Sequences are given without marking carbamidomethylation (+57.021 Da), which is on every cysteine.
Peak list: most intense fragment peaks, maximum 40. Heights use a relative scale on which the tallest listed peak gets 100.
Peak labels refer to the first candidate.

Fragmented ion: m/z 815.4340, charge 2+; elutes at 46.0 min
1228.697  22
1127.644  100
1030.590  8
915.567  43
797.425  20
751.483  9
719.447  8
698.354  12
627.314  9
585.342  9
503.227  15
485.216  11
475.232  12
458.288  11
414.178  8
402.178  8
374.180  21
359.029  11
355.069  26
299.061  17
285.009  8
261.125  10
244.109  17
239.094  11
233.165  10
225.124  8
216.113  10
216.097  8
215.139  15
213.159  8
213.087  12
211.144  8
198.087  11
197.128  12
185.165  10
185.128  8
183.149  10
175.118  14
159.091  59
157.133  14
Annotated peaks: 719.447 [y7] | 915.567 [y9] | 458.288 [y9++] | 1030.590 [y10] | 1127.644 [y11] | 1228.697 [y12] | 216.097 [b3] | 402.178 [b4] | 503.227 [b5] | 198.087 [b3-H2O] | 485.216 [b5-H2O] | 374.180 [a4] | 475.232 [a5] | 157.133 [int. LA-CO] | 185.128 [int. LA] | 185.165 [int. VL-CO] | 197.128 [int. PV] | 213.087 [int. PD] | 213.159 [int. VL] | 216.113 [int. GW-CO] | 244.109 [int. GW] | 585.342 [int. PVAFAV] | 627.314 [int. PDPVAF] | 159.091 [imm W]
Putative IDs:
1. ASGWTPDPVAFAVLAK (confidence 0.90)
Calculated mass: 1628.8562 Da | Precursor error: -1.7 ppm | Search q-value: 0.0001 | Protein: Pentatricopeptide repeat-containing protein At5g46580, chloroplastic (LOC107811499, A0A1S4BSR5) | Residues: 283-298 | Precursor neutral mass: 1628.853 Da | Order not shown by the fragments: A1-G3, P8-V9, A10-K16

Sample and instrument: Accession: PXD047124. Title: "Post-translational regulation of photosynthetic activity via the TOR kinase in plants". The sample derives from Nicotiana benthamiana. Conditions of this sample: material: leaf; treatment: biotin labelling; time: 2 h; extract: streptavidin enrichment of biotinylated proteins. The sample was digested using trypsin. The instrument was Q Exactive, and the fragmentation method was HCD.